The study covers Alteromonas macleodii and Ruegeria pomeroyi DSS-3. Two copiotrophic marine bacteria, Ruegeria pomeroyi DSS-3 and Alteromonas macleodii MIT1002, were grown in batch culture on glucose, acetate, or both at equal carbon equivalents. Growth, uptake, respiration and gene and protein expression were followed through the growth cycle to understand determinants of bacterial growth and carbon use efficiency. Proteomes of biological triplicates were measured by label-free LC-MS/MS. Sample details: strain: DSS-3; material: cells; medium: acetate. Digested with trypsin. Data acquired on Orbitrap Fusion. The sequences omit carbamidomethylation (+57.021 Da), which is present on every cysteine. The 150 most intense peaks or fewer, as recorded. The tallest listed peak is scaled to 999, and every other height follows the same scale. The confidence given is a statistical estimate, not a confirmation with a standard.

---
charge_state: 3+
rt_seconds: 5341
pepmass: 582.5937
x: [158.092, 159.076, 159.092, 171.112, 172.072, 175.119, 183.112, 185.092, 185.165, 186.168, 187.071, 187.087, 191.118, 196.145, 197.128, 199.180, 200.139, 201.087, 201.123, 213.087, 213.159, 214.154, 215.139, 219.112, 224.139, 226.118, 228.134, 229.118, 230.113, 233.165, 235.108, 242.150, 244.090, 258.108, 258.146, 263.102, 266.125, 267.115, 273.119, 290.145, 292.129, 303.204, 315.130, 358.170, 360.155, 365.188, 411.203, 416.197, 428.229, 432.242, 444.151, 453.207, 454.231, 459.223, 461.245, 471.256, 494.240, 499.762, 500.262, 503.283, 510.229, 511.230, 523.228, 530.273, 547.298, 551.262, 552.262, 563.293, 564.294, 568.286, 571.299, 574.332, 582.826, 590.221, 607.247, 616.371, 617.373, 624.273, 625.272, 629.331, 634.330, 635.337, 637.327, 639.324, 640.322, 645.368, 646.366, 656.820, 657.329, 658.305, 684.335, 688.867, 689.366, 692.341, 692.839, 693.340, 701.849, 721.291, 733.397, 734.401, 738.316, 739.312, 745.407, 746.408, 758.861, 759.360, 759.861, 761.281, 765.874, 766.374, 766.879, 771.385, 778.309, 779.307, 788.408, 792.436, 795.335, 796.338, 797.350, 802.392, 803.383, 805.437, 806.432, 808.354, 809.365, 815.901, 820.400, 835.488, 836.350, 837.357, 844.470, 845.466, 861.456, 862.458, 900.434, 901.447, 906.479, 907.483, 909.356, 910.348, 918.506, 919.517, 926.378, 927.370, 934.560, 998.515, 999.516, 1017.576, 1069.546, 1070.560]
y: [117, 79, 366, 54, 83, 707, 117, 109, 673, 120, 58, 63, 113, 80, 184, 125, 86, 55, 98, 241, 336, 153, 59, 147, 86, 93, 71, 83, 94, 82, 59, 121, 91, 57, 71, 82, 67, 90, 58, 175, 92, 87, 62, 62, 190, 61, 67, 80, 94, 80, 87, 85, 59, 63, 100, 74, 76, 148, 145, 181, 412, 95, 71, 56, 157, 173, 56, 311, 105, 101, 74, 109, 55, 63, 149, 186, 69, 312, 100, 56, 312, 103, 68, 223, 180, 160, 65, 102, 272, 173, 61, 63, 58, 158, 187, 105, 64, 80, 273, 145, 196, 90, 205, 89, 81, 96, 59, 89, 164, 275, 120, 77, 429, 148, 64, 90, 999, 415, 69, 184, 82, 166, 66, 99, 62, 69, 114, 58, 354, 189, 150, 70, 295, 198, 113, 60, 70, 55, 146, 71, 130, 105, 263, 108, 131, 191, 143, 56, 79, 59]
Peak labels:
y1	175.119
y2	290.145
y3	453.207
y4	510.229
y5	624.273
y6	738.316
y7	795.335
y8	926.378
b2	242.150
b3	428.229
b6	657.329
b7	820.400
y1-NH3	158.092
y2-NH3	273.119
y5-NH3	607.247
y6-NH3	721.291
y7-NH3	778.309
y8-NH3	909.356
b2-H2O	224.139
b3-NH3	411.203
b5-H2O	568.286
b6-H2O	639.324
b7-H2O	802.392
a2	214.154
int TGA	230.113
int GAY	292.129
imm W	159.092
y4 13C	511.230
y5 13C	625.272
b6-H2O 13C	640.322
y7-NH3 13C	779.307
y7 13C	796.338
Call: QLWTGAYMGNNGYDR
Estimated confidence: firm, 99%
Modified residues: none
Monoisotopic mass: 1744.7628 Da
Explained intensity: 34%
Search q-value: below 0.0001
Protein: NADH-dependent flavin oxidoreductase, Oye family (SPO2615, Q5LQ81)
Protein positions: 282-296
Species: Ruegeria pomeroyi
Residues whose order the peaks leave open: Q1-L2, T4-A6
Apparently also in the isolation window: VKEDGEIEVEIAEGVK (3+), giving y3 303.204, y4 432.242, y5 503.283, b6 658.305, y7 745.407, b7 771.385, b8 900.434